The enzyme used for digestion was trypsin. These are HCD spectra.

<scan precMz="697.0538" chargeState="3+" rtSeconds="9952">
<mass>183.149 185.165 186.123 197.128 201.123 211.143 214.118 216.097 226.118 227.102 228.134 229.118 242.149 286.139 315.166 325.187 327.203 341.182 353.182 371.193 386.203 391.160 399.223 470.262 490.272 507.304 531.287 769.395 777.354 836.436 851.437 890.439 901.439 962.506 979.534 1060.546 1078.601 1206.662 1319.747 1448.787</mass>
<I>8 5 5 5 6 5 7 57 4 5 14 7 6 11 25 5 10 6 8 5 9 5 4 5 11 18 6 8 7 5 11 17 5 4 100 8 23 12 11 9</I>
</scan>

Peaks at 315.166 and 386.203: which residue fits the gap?
Spacing 71.037 -> alanine (A), residue mass 71.037.

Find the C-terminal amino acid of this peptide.
Lysine [K].

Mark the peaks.
| m/z | ion |
|---|---|
| 507.304 | y4 |
| 769.395 | y6 |
| 979.534 | y8 |
| 490.272 | y8(2+) |
| 1078.601 | y9 |
| 1206.662 | y10 |
| 1319.747 | y11 |
| 1448.787 | y12 |
| 216.097 | b2 |
| 315.166 | b3 |
| 386.203 | b4 |
| 962.506 | y8-NH3 |
| 531.287 | y9-NH3(2+) |
| 183.149 | int. PI-CO |
| 186.123 | int. NV-CO |
| 197.128 | int. VP |
| 201.123 | int. VE-CO |
| 211.143 | int. PI |
| 214.118 | int. NV |
| 228.134 | int. QV |
| 229.118 | int. VE |
| 242.149 | int. LQ |
| 286.139 | int. GVE |
| 325.187 | int. QVP |
| 327.203 | int. VAVG |
| 353.182 | int. ELQ-H2O |
| 371.193 | int. ELQ |
| 399.223 | int. GVEL |
| 470.262 | int. VELQ |

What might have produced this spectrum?
TNVAVGVELQVPIFDGFRK, 99%
Likely also present: DAFGILMDQLDR/2 at m/z 697.34, with b4 391.160, y6 777.354, y7 890.439, y9 1060.546